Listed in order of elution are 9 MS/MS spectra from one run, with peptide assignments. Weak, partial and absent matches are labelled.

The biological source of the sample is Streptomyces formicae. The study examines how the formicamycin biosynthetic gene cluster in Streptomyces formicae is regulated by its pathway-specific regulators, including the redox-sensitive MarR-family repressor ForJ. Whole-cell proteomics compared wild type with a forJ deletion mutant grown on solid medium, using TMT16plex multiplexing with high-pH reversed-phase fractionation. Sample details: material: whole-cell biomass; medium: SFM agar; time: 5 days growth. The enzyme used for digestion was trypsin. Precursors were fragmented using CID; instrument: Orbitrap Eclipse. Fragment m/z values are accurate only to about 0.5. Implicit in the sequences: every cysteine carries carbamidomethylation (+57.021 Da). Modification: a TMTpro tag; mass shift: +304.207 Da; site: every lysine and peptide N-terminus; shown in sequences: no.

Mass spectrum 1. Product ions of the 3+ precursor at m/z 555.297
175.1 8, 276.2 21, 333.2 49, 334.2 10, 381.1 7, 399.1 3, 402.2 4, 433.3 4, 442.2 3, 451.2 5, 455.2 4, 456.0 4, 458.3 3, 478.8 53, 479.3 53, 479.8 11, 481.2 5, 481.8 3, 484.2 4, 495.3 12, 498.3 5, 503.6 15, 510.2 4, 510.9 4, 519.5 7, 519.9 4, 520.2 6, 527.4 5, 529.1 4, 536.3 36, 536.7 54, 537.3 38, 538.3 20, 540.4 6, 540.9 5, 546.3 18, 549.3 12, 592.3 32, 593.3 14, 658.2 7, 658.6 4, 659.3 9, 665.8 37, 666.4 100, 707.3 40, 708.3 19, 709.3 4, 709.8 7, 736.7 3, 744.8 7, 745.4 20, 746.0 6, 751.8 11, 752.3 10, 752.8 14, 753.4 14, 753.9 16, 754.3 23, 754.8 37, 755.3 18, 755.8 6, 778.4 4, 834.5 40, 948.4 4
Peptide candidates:
- TADDAARPLDSAR at M+1 (confident, 99%)
Modifications: only the fixed ones; Matched intensity: 36%; Cleavages seen: 6 of 12; Protein: Arsenical pump-driving ATPase (KY5_4332c, A0A291QC27); Location: 14-26
Annotated peaks: y10(2+) = 536.7, y9(2+) = 478.8, y3 = 333.2, b4 = 707.3, b10(2+) = 665.8, b3 = 592.3, b12(2+) = 745.4, b4+i = 708.3, b7(2+) = 503.6, b3+i = 593.3, precursor-H2O(3+) = 549.3, y1 = 175.1, y6 = 658.2, b5 = 778.4

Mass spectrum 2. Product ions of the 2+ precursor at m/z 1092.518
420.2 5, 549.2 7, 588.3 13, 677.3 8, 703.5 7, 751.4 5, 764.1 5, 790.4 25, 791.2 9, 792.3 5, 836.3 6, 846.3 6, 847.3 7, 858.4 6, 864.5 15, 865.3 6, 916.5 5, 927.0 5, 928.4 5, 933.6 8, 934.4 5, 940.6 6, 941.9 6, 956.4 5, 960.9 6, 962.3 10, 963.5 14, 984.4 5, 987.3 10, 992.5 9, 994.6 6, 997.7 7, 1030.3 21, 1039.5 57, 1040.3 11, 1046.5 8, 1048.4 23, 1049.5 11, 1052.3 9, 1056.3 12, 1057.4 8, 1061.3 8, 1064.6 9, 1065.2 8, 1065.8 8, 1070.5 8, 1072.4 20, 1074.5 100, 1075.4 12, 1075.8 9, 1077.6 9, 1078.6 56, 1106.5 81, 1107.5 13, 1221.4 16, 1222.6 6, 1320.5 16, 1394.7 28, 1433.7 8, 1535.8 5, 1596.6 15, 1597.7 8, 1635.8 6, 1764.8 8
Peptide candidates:
- DETTIVDGSGDSDQVQ(deam)GR (tentative, 60%)
- DETTIVDGSGDSDQ(deam)VQGR (tentative, 40%)
These differ only in where the modification sits.
Protein: Chaperonin GroEL (groEL, A0A291QB28); Location: 326-343
Annotated peaks, taking the likeliest candidate: y11 = 1106.5, b7 = 1078.6, b11 = 1394.7, y7 = 790.4, y13 = 1320.5, y12 = 1221.4, b13 = 1596.6, b5 = 864.5, b6 = 963.5, y5 = 588.3, y11+i = 1107.5, y10 = 1049.5, y7+i = 791.2, b13+i = 1597.7, y17 = 1764.8, y14 = 1433.7, y6 = 703.5, b2 = 549.2, b9 = 1222.6, a5 = 836.3, b5-H2O = 846.3, y16 = 1635.8, b1 = 420.2, b4 = 751.4

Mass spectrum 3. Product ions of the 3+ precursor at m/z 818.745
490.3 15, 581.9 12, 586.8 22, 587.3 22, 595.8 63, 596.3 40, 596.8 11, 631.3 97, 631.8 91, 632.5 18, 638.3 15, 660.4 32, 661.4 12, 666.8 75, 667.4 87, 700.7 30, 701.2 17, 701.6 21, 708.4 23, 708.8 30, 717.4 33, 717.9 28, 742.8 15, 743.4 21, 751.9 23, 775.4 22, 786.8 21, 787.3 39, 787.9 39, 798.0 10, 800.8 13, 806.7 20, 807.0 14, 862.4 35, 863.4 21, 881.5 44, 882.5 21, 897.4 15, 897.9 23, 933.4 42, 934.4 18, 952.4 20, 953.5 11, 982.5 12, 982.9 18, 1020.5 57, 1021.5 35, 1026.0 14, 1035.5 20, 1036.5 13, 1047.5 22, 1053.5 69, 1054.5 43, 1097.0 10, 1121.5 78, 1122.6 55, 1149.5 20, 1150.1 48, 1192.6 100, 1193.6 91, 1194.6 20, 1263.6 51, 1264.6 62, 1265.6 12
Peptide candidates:
- VAYAGDATHAATSASDAVEVSR at M+1 (confident, 99%)
Modifications: only the fixed ones; Matched intensity: 63%; Cleavages seen: 16 of 21; Protein: Ig-like domain repeat protein (KY5_3740, A0A291QB17); Location: 428-449
Annotated peaks: y12 = 1192.6, b10(2+) = 631.3, y12+i = 1193.6, y11 = 1121.5, b11(2+) = 666.8, b8 = 1053.5, b9(2+) = 595.8, y10 = 1020.5, y11+i = 1122.6, y13 = 1263.6, b6 = 881.5, b8+i = 1054.5, y9 = 933.4, y8 = 862.4, y10+i = 1021.5, b12(2+) = 717.4, y6 = 660.4, y14(2+) = 700.7, y15(2+) or b13-H2O(2+) = 751.9, b12-H2O(2+) = 708.4, y7 = 775.4, b19(2+) = 1047.5, b6+i = 882.5, y16(2+) = 786.8, b8-H2O = 1035.5, b7 = 952.4, y9+i = 934.4, b18(2+) = 982.9, y4 = 490.3, b16(2+) = 897.4, b3 = 638.3, y21(2+) = 1026.0, b8-H2O+i = 1036.5, y6+i = 661.4, b7+i = 953.5, b20(2+) = 1097.0

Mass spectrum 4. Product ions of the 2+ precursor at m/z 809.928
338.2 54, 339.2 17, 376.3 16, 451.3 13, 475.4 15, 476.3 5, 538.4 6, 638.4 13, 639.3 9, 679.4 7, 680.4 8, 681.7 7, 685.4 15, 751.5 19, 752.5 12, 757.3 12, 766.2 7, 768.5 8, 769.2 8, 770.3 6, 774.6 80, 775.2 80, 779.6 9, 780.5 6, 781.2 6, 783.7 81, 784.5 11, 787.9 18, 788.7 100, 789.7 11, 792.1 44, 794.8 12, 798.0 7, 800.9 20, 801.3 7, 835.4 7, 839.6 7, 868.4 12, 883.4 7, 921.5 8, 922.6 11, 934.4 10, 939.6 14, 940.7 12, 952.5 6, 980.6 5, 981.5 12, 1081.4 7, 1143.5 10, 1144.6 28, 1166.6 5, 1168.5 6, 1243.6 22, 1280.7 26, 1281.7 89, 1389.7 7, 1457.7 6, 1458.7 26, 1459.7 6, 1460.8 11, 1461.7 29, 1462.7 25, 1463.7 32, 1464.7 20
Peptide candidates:
- AVYLSTPEDYR at M+1 (fairly confident, 90%)
Modifications: only the fixed ones; Matched intensity: 17%; Cleavages seen: 6 of 10; Protein: protein-serine/threonine phosphatase (KY5_4151c, A0A291QBT6); Location: 235-245
Annotated peaks: y2 = 338.2, b9 = 1280.7, b4 = 751.5, b1 = 376.3, b2 = 475.4, b6 = 939.6, b3 = 638.4, b4+i = 752.5, y9 = 1143.5, b6-H2O = 921.5, y5 = 679.4, y8 = 980.6, b2+i = 476.3

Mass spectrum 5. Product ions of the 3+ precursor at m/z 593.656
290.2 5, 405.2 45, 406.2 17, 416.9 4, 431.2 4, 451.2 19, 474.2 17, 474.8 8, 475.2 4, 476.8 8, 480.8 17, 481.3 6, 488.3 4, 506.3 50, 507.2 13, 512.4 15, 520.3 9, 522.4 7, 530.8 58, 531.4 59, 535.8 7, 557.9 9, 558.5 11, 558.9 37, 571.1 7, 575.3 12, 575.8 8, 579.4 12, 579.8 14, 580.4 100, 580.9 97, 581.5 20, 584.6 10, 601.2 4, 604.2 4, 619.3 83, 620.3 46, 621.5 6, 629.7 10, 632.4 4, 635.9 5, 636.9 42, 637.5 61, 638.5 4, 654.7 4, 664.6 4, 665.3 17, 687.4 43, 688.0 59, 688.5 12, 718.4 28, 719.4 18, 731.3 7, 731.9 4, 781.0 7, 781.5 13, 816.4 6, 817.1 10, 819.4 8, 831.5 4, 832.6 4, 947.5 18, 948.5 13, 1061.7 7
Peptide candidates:
- VLDAEDLVITDDR at M+1 (confident, 99%)
Modifications: only the fixed ones; Matched intensity: 48%; Cleavages seen: 9 of 12; Protein: Phenylalanine--tRNA ligase beta subunit (pheT, A0A291Q3X9); Location: 305-317
Annotated peaks: b8(2+) = 580.4, y5 = 619.3, y12(2+) = 688.0, b7(2+) = 530.8, y4 = 506.3, y3 = 405.2, b10(2+) = 687.4, b9(2+) = 636.9, y6 = 718.4, b6 = 947.5, b6(2+) or y8(2+) = 474.2, y3+i = 406.2, y4+i = 507.2, b6+i = 948.5, y2 = 290.2, b5 = 832.6, y4-H2O = 488.3, y7 = 831.5, b3 = 632.4

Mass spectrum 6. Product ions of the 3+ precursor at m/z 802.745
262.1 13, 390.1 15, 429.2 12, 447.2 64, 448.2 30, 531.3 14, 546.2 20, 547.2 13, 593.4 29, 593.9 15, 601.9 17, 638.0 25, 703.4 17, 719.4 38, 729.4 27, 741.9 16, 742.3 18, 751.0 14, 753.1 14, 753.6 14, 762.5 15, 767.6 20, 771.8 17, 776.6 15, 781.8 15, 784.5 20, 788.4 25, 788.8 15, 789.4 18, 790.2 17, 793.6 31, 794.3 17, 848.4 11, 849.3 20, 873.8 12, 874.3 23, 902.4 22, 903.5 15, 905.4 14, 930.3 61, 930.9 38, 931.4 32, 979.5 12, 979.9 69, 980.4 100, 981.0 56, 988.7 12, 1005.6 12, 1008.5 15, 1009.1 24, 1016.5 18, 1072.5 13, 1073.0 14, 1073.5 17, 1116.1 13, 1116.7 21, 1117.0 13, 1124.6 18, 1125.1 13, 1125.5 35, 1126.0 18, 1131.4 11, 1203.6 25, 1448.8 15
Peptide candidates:
- AVDEEGPSLADLDELVGQSR at M+2 (confident, 99%)
Modifications: only the fixed ones; Matched intensity: 29%; Cleavages seen: 12 of 19; Protein: histidine kinase (KY5_3323c, A0A291Q9F8); Location: 305-324
Annotated peaks: b16(2+) = 979.9, y4 = 447.2, b15(2+) = 930.3, b4 = 719.4, y7 = 788.4, y5 = 546.2, y9 = 1016.5, y11(2+) = 601.9, y3 = 390.1, b6 = 905.4, y2 = 262.1, b18(2+) or b8-NH3 = 1072.5, b14(2+) = 873.8, y4-H2O = 429.2, b5 = 848.4, y10 = 1131.4

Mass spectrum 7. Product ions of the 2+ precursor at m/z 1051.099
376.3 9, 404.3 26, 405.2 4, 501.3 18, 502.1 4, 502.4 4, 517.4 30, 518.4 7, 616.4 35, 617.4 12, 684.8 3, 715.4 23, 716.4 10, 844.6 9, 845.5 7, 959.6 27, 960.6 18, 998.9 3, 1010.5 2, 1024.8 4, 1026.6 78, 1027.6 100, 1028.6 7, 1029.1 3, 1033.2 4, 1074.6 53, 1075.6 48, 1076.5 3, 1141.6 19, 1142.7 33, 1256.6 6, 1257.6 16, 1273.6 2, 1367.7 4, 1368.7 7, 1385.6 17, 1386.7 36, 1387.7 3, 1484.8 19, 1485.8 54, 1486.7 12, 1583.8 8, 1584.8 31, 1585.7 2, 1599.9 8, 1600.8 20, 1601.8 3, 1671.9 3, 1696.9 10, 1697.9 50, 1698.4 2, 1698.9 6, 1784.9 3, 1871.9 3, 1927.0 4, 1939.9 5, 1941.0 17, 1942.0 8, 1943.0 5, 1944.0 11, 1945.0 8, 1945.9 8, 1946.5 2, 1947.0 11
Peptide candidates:
- VLVVEDDPTIVDAIAAR at M+1 (confident, 99%)
Modifications: only the fixed ones; Matched intensity: 42%; Cleavages seen: 8 of 16; Protein: Putative two-component system response regulator (KY5_5415c, A0A291QG50); Location: 22-38
Annotated peaks: y10 = 1026.6, b7 = 1074.6, b3 or y6 = 616.4, b2 = 517.4, b6 = 959.6, b1 = 404.3, y7 or b4 = 715.4, y11 = 1141.6, y14 = 1484.8, b6+i = 960.6, y5 = 501.3, y13 = 1385.6, y16 = 1696.9, a1 = 376.3, b5 = 844.6, y15 = 1583.8, b12 = 1599.9, b2+i = 518.4, y12 = 1256.6, y5+i = 502.1, b1+i = 405.2

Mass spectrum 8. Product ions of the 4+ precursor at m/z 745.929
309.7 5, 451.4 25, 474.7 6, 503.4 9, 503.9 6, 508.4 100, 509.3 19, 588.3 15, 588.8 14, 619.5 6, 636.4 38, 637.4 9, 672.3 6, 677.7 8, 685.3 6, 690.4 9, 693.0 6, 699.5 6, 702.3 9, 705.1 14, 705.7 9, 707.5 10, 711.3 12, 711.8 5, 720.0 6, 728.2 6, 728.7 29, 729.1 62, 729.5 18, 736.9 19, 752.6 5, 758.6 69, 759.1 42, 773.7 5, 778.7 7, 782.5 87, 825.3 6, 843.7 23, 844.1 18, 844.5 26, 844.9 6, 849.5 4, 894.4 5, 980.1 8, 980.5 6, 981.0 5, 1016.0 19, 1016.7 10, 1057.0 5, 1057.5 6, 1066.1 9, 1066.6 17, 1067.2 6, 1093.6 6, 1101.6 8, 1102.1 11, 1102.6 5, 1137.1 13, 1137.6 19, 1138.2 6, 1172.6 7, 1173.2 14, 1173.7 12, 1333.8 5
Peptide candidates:
- VGALGFVGSTPIAAHIYATAAAQGK at M+1 (confident, 99%)
Modifications: only the fixed ones; Matched intensity: 39%; Cleavages seen: 9 of 24; Protein: methylmalonate-semialdehyde dehydrogenase (CoA acylating) (KY5_7614, A0A291QM61); Location: 219-243
Annotated peaks: y2 = 508.4, b13-H2O(2+) = 729.1, y3 = 636.4, y1 = 451.4, y2+i = 509.3, b21(2+) = 1137.6, b18(2+) = 1016.0, y19(3+) = 711.3, b20(2+) = 1102.1, y4 = 707.5, y18(2+) = 1016.7, y19(2+) or b19(2+) = 1066.1, b5 or b12(2+) = 702.3, y3+i = 637.4, y4-NH3 = 690.4, b17(2+) = 980.1, b22(2+) = 1172.6, y5 = 778.7, y3-NH3 = 619.5

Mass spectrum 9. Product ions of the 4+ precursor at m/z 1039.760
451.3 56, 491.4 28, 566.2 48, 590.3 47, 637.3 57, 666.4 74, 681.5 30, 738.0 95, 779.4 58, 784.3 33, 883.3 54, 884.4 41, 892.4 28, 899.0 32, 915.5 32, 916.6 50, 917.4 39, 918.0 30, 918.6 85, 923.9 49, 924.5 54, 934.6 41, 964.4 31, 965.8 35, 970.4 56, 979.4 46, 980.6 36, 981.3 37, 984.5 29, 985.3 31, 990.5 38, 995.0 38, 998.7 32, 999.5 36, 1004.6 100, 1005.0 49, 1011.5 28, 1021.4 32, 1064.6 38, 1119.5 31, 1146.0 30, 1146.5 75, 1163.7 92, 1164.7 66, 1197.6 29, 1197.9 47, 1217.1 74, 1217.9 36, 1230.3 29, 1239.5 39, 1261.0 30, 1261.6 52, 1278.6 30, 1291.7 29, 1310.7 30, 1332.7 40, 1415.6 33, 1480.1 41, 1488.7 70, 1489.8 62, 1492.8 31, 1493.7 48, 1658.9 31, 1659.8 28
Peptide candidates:
- ALDCVQTADTIADSVTDLQQAVEN(deam)AGDNPAEADK at M+1 (tentative, 55%)
- ALDCVQTADTIADSVTDLQQAVENAGDN(deam)PAEADK at M+1 (doubtful, 30%)
- anything else (doubtful, 15%)
Protein: Putative secreted protein (KY5_3040c, A0A291Q919); Location: 34-67
Annotated peaks, taking the likeliest candidate: y8 or b8 = 1163.7, y3 = 637.3, y1 = 451.3, y2 = 566.2, y6 = 934.6, y21(2+) = 1239.5, b11 = 1492.8, b22(2+) = 1310.7, b9 = 1278.6, y19(2+) = 1146.0, b21(2+) = 1261.0, y21-H2O(2+) = 1230.3, y10 = 1291.7